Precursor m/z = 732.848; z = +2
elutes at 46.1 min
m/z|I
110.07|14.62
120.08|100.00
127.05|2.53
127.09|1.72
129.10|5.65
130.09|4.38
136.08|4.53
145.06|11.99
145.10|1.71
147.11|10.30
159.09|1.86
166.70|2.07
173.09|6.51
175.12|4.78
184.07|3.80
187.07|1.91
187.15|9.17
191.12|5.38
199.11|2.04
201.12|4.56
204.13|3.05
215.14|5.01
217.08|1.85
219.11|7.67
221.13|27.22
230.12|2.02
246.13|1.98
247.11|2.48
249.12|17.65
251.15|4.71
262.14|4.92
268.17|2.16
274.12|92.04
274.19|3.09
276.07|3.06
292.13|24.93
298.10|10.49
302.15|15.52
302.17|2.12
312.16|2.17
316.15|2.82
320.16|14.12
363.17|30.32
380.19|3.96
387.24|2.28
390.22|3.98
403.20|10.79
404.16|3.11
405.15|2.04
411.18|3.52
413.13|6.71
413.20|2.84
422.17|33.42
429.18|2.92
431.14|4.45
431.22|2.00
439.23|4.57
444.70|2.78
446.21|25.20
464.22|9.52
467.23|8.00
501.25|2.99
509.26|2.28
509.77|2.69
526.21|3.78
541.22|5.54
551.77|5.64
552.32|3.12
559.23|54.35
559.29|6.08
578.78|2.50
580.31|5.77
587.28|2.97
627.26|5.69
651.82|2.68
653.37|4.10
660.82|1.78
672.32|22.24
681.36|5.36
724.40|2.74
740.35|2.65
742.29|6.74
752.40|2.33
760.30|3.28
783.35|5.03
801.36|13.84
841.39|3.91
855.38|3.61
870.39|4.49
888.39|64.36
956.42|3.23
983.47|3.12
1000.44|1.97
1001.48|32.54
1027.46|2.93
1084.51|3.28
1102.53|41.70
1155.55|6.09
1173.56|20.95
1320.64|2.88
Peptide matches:
1. [Carbamyl]-TFATLSELHC[Carbamidomethyl]DK | 0.99
Elemental formula: C62H97N17O22S
Theoretical neutral mass: 1463.6715 Da
Bond coverage: 11 of 11
From protein: Hemoglobin subunit beta (HBB, P68871)
Residues: 85-96
Species: Homo sapiens
Measured neutral mass: 1463.681 Da
Order not shown by the fragments: none
Explained peaks:
110.07 imm H
120.08 imm F
129.10 y1-H2O
130.09 y1-NH3
145.06 b1
145.10 internal AT-CO
147.11 y1
173.09 internal AT
187.15 internal TL-CO
191.12 internal FA-CO
201.12 internal LS
215.14 internal TL
217.08 internal SE
219.11 internal FA
251.15 internal LH
262.14 y2
274.12 b2-H2O
276.07 internal C[Carbamidomethyl]D
292.13 b2
298.10 internal HC[Carbamidomethyl]
302.15 internal FAT-H2O
302.17 internal TLS
320.16 internal FAT
363.17 b3
380.19 internal ELH
404.16 y3-H2O
405.15 y3-NH3
411.18 internal LHC[Carbamidomethyl]
413.13 internal HC[Carbamidomethyl]D
422.17 y3
431.22 internal TLSE
444.70 y7(2+)
446.21 b4-H2O
464.22 b4
467.23 internal SELH
501.25 y8(2+)
526.21 internal LHC[Carbamidomethyl]D
541.22 y4-H2O
551.77 y9(2+)
559.23 y4
559.29 b5-H2O
587.28 y10(2+)
651.82 y11-H2O(2+)
660.82 y11(2+)
672.32 y5
783.35 y6-H2O
801.36 y6
870.39 y7-H2O
888.39 y7
983.47 y8-H2O
1001.48 y8
1084.51 y9-H2O
1102.53 y9
1155.55 y10-H2O
1173.56 y10
1320.64 y11

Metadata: The sample originates from Homo sapiens. Conditions of this sample: clinical group: histologically normal; time: adult; material: liver; extract: basic reversed-phase peptide fractionation; method: basic reversed-phase fractionation, LTQ Orbitrap Velos; fraction: 06. Fragmentation by HCD.